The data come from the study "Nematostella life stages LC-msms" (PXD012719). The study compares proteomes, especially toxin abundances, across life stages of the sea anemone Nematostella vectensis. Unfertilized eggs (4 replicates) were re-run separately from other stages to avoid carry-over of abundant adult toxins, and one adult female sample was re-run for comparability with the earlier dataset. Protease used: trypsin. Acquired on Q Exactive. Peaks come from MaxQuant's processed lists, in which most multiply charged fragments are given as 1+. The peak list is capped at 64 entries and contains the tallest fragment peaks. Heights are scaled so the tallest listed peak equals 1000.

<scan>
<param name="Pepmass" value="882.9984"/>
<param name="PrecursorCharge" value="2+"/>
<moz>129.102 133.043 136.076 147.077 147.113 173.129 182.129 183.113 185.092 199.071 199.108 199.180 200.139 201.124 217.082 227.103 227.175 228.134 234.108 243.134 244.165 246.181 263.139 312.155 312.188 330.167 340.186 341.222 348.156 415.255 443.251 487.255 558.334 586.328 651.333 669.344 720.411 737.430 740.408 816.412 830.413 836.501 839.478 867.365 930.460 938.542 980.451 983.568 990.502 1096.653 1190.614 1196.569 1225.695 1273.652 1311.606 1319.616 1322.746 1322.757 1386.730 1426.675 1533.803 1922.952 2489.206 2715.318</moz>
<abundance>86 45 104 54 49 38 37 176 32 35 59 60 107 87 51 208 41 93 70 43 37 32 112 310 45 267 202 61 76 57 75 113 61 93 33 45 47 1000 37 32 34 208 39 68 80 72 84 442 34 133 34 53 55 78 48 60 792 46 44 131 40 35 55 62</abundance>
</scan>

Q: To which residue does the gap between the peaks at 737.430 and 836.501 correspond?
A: The step is 99.071; valine (V) has residue mass 99.068 and matches it.

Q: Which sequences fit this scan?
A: LSELPEIFVPPTIGPR
Probability: 99%

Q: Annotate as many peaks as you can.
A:
a2: 173.129
b2-H2O: 183.113
int. SE-H2O: 199.071
int. PT: 199.108
b2: 201.124
int. SE: 217.082
int. PE: 227.103
int. EL: 243.134
b3-H2O: 312.155
b3: 330.167
int. ELP: 340.186
a4: 415.255
b4: 443.251
int. PEIF: 487.255
int. PEIFV: 586.328
b6-H2O: 651.333
b6: 669.344
y7-NH3: 720.411
y7: 737.430
y8: 836.501
y9: 983.568
y10: 1096.653
y11: 1225.695
y12: 1322.746

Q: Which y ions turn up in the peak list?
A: y7, y8, y9, y10, y11 and y12.

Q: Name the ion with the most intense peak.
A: You are looking at y7 at m/z 737.430, which corresponds to the last 7 residues (PPTIGPR), charge 1+.